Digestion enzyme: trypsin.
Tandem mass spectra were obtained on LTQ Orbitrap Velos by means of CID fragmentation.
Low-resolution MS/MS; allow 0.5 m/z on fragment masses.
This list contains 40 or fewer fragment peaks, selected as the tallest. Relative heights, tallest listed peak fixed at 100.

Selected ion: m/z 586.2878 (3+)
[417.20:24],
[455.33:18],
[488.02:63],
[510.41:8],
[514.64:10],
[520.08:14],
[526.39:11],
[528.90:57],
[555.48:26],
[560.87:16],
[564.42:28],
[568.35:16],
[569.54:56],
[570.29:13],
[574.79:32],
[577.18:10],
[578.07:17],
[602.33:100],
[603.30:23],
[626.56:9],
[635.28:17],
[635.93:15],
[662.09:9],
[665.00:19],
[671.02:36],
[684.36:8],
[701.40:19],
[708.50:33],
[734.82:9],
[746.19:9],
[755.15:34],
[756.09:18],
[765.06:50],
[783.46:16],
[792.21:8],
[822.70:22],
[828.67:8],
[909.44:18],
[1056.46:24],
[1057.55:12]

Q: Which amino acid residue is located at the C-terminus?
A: It is arginine (R).

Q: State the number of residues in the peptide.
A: Number of residues: 15.

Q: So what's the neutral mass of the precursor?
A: Computed: 1755.842 Da. Method: (m/z − 1.00728) × 3.

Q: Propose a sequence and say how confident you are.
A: ANLHMNLDFVNAQNR
Certainty: very high, 99%
Not ruled out: none in contention

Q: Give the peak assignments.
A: 602.33 (y5+), 528.90 (b9++), 671.02 (b12++), 417.20 (y3+), 1056.46 (b9+), 603.30 (y5+ isotope), 701.40 (y6+), 909.44 (b8+), 455.33 (b8++), 635.28 (b11++), 1057.55 (b9+ isotope), 734.82 (b13++), 792.21 (b14++), 684.36 (y6-NH3+)

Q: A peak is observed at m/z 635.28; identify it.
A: The peak at m/z 635.28 is b11++: the first 11 residues (ANLHMNLDFVN), charge 2+.

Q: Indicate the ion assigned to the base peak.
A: For m/z 602.33, the assignment is y5+: the last 5 residues (NAQNR), charge 1+.

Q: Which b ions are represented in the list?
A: b8, b9, b11, b12, b13 and b14.

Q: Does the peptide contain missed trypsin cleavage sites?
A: None present.